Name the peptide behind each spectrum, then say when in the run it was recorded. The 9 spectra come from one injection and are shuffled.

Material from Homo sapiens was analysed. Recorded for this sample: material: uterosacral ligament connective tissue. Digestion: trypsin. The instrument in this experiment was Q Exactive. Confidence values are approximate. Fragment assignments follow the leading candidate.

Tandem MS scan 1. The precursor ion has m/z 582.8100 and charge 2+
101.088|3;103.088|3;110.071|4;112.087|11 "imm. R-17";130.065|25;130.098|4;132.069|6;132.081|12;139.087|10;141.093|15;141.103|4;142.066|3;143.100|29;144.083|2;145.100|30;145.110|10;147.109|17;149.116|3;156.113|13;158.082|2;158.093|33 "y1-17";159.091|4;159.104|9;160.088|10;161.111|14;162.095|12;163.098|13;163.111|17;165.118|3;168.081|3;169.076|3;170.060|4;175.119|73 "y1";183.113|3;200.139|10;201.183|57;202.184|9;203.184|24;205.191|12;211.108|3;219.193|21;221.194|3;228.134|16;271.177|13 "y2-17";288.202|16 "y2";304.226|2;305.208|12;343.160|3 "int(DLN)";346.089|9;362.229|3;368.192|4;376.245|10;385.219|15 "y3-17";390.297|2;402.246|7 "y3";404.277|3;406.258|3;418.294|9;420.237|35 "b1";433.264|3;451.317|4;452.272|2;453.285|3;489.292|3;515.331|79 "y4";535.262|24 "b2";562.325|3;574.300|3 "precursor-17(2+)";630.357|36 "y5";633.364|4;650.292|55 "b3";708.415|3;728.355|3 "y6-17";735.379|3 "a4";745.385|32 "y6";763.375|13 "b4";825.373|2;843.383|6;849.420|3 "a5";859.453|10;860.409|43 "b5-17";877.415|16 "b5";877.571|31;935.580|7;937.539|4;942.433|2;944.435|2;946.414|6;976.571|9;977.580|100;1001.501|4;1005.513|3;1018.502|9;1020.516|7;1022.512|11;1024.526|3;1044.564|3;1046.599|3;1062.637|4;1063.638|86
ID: [iTRAQ8plex]-DDDLNLR (prob. 98%)
Eluted at 26.4 min

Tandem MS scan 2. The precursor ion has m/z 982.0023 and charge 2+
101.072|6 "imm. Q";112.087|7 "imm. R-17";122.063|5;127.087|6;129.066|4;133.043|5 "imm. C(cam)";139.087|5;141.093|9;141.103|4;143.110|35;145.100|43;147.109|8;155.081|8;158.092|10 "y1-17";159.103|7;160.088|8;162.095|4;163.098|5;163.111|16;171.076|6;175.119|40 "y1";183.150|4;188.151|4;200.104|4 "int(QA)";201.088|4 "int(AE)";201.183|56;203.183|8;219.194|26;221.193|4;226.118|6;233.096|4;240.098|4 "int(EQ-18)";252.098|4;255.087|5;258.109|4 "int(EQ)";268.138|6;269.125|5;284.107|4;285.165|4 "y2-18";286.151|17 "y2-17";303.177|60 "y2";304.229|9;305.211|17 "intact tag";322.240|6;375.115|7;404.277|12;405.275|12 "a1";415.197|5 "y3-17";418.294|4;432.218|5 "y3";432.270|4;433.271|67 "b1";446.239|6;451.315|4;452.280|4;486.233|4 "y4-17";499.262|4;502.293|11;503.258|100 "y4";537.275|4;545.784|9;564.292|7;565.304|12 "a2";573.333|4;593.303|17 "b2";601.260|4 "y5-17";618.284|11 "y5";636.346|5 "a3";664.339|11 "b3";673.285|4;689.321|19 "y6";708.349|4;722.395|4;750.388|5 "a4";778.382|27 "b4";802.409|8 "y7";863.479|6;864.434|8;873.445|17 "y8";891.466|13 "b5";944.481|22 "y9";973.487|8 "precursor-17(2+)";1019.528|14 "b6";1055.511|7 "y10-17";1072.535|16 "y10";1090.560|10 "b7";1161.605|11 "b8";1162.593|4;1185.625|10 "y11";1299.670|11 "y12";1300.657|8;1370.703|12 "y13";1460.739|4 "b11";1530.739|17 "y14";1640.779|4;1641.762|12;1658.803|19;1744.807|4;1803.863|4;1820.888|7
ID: [iTRAQ8plex]-QC[Carbamidomethyl]ANLQAAIADAEQR (prob. 99%)
Eluted at 49.5 min

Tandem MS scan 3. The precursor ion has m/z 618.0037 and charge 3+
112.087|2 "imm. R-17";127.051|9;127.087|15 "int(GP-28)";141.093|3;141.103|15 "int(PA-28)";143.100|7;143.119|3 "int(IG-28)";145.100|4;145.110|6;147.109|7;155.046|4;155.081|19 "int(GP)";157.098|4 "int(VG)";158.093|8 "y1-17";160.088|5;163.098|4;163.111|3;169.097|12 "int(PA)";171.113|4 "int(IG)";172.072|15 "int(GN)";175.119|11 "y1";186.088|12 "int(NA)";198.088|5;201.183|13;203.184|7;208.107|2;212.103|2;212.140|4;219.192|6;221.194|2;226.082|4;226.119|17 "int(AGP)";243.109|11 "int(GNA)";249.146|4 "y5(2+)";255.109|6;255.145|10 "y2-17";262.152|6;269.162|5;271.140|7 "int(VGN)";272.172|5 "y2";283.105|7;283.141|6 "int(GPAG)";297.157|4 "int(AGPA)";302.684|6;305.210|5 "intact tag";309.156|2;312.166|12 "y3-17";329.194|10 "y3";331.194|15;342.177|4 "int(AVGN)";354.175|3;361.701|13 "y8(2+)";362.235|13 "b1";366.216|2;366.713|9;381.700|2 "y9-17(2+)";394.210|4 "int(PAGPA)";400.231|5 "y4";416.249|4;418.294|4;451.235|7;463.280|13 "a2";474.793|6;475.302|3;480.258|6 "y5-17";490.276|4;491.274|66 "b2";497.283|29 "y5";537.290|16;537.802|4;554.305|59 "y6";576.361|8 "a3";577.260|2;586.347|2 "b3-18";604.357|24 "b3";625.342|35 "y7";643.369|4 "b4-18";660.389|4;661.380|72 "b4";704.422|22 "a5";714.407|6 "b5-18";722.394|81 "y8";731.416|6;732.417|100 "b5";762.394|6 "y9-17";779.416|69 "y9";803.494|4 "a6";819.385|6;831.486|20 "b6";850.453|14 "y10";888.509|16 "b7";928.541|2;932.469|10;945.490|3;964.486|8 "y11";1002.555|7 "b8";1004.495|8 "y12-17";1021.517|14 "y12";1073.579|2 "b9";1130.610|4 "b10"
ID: [iTRAQ8plex]-GEIGAVGNAGPAGPAGPR (prob. 99%)
Eluted at 33.7 min

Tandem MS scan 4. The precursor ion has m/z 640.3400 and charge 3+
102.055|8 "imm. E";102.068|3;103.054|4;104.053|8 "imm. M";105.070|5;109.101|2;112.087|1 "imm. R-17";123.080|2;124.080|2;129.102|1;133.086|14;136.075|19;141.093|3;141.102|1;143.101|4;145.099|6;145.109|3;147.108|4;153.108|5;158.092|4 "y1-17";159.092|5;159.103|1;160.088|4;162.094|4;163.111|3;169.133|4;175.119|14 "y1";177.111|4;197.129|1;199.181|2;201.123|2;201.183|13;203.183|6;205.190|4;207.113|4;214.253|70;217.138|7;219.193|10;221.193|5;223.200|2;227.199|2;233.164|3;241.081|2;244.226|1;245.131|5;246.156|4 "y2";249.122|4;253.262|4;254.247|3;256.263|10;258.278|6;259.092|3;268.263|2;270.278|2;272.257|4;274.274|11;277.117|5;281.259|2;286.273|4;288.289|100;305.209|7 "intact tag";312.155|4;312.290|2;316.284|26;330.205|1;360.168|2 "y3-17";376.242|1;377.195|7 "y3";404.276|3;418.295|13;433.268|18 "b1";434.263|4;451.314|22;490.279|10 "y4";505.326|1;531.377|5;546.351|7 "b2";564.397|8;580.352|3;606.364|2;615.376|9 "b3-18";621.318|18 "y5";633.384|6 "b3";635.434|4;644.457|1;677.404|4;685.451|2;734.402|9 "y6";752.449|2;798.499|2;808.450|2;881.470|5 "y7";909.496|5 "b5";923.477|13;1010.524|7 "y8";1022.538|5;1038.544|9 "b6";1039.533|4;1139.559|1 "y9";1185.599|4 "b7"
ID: [iTRAQ8plex]-QLSFEEFIMLMAR (prob. 99%)
Apparently also in the isolation window: [iTRAQ8plex]-TVTAMDVVYALK[iTRAQ8plex] [z=3] - y1 451.314, b2 505.326, y2 564.397, y3 635.434, y4 798.499, b5 808.450, b6 923.477
Eluted at 109.4 min

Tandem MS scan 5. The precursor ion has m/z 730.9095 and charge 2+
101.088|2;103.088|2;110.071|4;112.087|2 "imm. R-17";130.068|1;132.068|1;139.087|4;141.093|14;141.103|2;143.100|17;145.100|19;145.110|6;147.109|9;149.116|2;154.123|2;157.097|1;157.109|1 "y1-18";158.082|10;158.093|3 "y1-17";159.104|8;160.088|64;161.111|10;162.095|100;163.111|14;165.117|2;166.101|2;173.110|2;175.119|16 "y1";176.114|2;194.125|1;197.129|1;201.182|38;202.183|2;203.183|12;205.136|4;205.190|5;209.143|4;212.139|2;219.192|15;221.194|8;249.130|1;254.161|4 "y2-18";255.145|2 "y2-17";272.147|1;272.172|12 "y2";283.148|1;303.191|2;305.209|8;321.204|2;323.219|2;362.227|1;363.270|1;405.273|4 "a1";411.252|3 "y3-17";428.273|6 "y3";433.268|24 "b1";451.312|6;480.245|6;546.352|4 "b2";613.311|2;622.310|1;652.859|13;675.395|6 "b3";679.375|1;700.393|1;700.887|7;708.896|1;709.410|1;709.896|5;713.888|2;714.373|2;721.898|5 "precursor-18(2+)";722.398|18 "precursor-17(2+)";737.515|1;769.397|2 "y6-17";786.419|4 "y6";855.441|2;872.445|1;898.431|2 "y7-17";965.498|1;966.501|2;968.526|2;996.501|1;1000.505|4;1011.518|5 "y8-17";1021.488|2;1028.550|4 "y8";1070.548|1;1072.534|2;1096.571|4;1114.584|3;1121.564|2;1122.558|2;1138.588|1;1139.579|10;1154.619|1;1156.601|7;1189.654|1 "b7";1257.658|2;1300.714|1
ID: [iTRAQ8plex]-QIETQERPR (prob. 99%)
Eluted at 15.6 min

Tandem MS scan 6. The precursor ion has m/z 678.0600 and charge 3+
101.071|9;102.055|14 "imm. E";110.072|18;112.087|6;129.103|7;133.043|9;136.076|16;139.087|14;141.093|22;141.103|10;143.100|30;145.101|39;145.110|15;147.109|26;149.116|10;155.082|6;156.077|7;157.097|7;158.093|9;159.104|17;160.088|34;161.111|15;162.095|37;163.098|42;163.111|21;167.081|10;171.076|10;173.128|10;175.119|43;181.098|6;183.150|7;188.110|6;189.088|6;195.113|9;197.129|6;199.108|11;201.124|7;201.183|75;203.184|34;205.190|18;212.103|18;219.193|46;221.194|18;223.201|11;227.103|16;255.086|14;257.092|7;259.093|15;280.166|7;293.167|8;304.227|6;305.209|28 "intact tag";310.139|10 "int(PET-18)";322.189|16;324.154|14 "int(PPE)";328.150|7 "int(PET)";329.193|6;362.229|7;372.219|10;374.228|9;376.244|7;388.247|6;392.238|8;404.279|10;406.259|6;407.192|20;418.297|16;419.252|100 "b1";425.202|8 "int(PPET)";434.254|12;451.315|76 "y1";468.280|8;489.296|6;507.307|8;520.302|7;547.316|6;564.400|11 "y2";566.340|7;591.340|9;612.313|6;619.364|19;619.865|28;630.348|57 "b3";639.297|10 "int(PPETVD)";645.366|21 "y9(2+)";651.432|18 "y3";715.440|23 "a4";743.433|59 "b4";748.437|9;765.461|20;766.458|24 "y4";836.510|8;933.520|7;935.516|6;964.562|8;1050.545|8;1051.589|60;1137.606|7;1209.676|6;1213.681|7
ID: [iTRAQ8plex]-NPNLPPETVDSLK[iTRAQ8plex] (prob. 90%)
Eluted at 43.0 min

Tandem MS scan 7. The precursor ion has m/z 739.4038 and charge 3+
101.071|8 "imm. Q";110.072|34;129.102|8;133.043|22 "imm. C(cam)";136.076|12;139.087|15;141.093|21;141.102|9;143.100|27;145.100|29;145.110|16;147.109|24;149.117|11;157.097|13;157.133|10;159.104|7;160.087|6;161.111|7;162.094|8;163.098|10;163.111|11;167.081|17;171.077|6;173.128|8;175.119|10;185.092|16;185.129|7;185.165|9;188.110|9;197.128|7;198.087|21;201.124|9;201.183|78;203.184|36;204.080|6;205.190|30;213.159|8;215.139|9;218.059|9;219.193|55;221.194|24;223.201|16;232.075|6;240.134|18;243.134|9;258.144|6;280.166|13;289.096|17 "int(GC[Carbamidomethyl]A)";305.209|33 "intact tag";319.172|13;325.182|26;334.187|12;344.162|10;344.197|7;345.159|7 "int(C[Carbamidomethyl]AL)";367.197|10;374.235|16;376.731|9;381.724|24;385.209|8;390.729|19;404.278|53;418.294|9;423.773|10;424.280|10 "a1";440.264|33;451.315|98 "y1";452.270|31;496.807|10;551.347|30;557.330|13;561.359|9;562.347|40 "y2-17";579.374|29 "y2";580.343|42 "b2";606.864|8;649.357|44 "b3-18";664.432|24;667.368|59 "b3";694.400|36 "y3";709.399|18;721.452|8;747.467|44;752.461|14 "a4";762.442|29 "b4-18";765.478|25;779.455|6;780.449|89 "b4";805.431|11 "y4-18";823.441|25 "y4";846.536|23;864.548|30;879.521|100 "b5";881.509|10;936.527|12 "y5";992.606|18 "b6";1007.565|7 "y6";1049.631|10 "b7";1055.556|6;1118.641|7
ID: [iTRAQ8plex]-FQSIVIGC[Carbamidomethyl]ALEDQK[iTRAQ8plex] (prob. 90%)
Eluted at 63.3 min

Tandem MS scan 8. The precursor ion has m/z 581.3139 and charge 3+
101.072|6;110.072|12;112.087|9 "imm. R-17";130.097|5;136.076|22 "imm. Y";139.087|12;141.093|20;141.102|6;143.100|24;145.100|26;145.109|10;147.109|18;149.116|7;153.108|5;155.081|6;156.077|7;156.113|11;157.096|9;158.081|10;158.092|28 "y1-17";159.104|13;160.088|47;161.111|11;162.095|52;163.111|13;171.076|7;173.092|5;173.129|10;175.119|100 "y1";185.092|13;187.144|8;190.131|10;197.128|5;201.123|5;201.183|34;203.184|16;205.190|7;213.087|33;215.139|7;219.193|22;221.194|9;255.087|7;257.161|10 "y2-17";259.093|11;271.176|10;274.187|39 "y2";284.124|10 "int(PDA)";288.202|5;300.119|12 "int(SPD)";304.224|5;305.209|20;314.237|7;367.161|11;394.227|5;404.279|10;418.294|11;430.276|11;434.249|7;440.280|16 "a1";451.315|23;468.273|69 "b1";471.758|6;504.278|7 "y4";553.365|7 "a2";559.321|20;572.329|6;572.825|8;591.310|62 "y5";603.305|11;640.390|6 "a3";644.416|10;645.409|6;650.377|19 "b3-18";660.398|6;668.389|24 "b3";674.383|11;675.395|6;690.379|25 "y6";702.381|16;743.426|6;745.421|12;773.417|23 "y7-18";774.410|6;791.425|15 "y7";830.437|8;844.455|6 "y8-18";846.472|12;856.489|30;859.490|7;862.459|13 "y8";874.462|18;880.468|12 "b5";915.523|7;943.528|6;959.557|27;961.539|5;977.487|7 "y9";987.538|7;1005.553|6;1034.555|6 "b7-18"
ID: [iTRAQ8plex]-YLSPDATVSTEVR (prob. 99%)
Eluted at 42.9 min

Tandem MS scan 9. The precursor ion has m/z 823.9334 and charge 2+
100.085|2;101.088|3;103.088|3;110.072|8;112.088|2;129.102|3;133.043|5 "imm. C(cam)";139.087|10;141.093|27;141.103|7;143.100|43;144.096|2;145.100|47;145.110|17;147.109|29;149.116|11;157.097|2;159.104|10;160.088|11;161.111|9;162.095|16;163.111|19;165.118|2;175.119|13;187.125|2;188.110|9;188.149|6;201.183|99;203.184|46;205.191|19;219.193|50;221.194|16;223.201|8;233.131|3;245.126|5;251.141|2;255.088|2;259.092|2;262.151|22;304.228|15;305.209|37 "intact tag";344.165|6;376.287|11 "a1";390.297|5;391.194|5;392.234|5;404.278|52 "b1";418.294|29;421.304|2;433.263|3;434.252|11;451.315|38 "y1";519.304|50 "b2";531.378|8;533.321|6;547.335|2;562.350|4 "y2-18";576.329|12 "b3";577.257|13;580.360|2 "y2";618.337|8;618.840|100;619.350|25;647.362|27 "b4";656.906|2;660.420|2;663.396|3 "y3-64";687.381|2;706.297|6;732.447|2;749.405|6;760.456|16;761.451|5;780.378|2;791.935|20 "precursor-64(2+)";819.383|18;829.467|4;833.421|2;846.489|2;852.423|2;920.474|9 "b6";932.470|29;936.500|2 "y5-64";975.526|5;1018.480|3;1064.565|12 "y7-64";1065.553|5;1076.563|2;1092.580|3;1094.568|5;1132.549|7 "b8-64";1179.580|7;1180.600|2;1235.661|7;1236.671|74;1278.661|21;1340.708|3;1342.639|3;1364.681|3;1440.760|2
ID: [iTRAQ8plex]-VDGALC[Carbamidomethyl]M[Oxidation]EK[iTRAQ8plex] (prob. 99%)
Eluted at 29.5 min